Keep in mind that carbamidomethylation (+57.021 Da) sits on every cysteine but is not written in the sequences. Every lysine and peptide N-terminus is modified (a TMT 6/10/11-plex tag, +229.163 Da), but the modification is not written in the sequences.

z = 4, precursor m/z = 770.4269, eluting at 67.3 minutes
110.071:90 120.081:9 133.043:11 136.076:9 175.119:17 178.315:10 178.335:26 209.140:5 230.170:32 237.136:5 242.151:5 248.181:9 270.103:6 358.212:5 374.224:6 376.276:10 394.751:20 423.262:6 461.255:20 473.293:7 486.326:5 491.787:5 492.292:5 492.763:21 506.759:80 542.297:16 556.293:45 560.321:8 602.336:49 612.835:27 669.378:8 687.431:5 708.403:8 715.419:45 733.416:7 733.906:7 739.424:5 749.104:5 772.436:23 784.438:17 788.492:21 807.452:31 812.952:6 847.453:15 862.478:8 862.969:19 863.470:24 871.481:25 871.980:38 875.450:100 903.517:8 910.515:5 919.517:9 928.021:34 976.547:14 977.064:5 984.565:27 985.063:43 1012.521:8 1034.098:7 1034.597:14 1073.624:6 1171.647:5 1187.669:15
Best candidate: GSVEICHVLLQAGANINAVDKQQR
Confidence: very strong
Other possibilities: none
Formula: C126[13C]8H226N38[15N]2O40S | Mass error: -0.8 ppm | Share of listed intensity explained: 76% | Backbone bonds with an ion: 15 of 23 | Neutral mass: 3077.678 Da | Order not shown by the fragments: G1-S2, A12-I16, A18-V19, K21-Q23
Peak assignments: 175.12 (y1) | 788.49 (y4) | 394.75 (y4++) | 903.52 (y5) | 1073.62 (y7) | 1187.67 (y8) | 807.45 (y13++) | 871.48 (y14++) | 928.02 (y15++) | 984.57 (y16++) | 1034.10 (y17++) | 374.22 (b2) | 473.29 (b3) | 602.34 (b4) | 715.42 (b5) | 875.45 (b6) | 506.76 (b7++) | 556.29 (b8++) | 612.84 (b9++) | 669.38 (b10++) | 862.48 (y14-H2O++) | 862.97 (y14-NH3++) | 919.52 (y15-NH3++) | 847.45 (a6) | 209.14 (HV-CO internal) | 237.14 (HV internal) | 242.15 (LQ internal) | 486.33 (KQ internal) | 110.07 (Imm-H) | 133.04 (Imm-C(cam)) | 230.17 (cleaved tag) | 863.47 (y14-NH3++ M+1) | 871.98 (y14++ M+1) | 985.06 (y16++ M+1) | 1034.60 (y17++ M+1)

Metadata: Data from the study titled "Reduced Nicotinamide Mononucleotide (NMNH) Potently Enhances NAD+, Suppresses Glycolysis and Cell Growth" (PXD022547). Material from Homo sapiens was analysed. The study tests whether reduced nicotinamide mononucleotide (NMNH) raises NAD+ and NADH more strongly than NMN and how it affects glycolysis, the TCA cycle and cell growth. Proteomics of human cultured cells treated with NMNH or control used TMT sixplex labelling, so each run holds a mix of conditions, apparently split into HPLC fractions. Experimental condition: material: cultured cells. Peptides were generated by digestion with trypsin. Fragment spectra were generated by HCD and measured on Orbitrap Fusion Lumos.